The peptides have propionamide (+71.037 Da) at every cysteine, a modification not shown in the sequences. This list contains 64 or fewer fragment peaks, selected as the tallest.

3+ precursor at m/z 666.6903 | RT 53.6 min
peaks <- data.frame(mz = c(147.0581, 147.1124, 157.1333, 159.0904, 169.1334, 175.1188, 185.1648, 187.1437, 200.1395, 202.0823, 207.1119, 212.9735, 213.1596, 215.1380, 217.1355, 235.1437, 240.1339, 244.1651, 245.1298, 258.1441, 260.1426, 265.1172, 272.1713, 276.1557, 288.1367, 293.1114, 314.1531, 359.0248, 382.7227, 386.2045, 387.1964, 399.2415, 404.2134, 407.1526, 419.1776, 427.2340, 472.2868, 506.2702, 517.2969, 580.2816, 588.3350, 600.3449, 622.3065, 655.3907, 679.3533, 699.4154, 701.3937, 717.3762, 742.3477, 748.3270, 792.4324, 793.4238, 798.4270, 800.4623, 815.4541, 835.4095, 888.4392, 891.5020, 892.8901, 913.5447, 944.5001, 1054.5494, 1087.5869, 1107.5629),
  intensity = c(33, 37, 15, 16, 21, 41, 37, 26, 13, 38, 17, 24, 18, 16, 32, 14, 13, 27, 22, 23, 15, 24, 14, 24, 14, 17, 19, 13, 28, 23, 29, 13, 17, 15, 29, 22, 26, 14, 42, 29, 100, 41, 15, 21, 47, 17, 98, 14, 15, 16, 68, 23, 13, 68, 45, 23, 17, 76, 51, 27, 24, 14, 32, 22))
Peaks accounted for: y_1 147.11, internal VL-CO 185.16, b_2 202.08, internal VL 213.16, y_2-H2O 258.14, internal YE-CO 265.12, y_2 276.16, internal YE 293.11, y_3-H2O 386.20, y_3 404.21, internal YEN 407.15, y_4 517.30, b_5 580.28, y_5 588.34, b_6 679.35, y_12-NH3++ 701.39, b_7 792.43, y_7-NH3 798.43, y_7 815.45, b_8 891.50, y_8 944.50, y_9 1107.56
Assignment: SNIQHVLVYENLALQEK (very high, 99%)
Mods: none
Molecular formula: C89H144N24O28
Mass error: -4.6 ppm
Explained intensity: 47%
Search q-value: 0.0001
Protein: Peptide-N(4)-(N-acetyl-beta-glucosaminyl)asparagine amidase (NGLY1, E1BKB2)
Position in protein: 180-196
Taxon: Bos taurus
Measured neutral mass: 1997.049 Da
Order not fixed by the main ion series: S1-N2, I3-H5, N11-L12

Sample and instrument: Sample from Bos taurus. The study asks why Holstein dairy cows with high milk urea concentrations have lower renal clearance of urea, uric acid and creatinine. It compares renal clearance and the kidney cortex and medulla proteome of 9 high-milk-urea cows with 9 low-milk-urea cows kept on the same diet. Sample details: strain: German Holstein; material: kidney cortex and medulla; medium: total mixed ration, 15% crude protein. Cleavage enzyme: trypsin. What were the spectra measured on? Q Exactive HF.